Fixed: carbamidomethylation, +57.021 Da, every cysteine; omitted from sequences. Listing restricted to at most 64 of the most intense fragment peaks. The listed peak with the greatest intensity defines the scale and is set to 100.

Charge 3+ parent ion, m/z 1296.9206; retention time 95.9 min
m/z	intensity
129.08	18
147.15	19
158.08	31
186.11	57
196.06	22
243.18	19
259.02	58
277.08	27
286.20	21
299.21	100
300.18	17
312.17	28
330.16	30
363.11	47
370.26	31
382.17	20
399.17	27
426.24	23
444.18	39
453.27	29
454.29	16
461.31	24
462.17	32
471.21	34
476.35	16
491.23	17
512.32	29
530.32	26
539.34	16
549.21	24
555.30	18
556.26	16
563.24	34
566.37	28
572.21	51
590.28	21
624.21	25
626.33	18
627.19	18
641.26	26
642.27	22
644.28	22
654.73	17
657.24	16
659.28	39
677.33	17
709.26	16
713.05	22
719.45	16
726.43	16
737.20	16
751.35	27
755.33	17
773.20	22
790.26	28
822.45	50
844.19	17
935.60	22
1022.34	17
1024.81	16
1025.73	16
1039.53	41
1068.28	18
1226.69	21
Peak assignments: y1 = 147.15 | y3 = 363.11 | y4 = 476.35 | y5 = 563.24 | y7 = 751.35 | y8 = 822.45 | y9 = 935.60 | y12 = 1226.69 | y20++ = 1039.53 | b2 = 277.08 | b4 = 462.17 | b5 = 590.28 | b6 = 677.33 | b7 = 790.26 | y1-H2O = 129.08 | b2-H2O = 259.02 | b4-H2O = 444.18 | b5-H2O = 572.21 | b6-H2O = 659.28
Best candidate: EM[+15.9949]ANQSICATCMGDLIYNLSEGTSPGHLASTSISEK [fairly high]
Precursor mass error: +2.0 ppm | Intensity explained: 36% | Backbone bonds with an ion: 14 of 35 | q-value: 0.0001 | Protein: Putative DNA-directed RNA polymerase beta' subunit (SPN3US_0035, G5DEC8)

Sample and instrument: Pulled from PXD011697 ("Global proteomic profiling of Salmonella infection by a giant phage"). Material from Salmonella phage SPN3US was analysed. Conditions of this sample: material: cells; medium: M9CA medium with glucose. Digestion was done with trypsin. The data come from Orbitrap Fusion Lumos. Expect fragment mass errors of up to 0.5 m/z.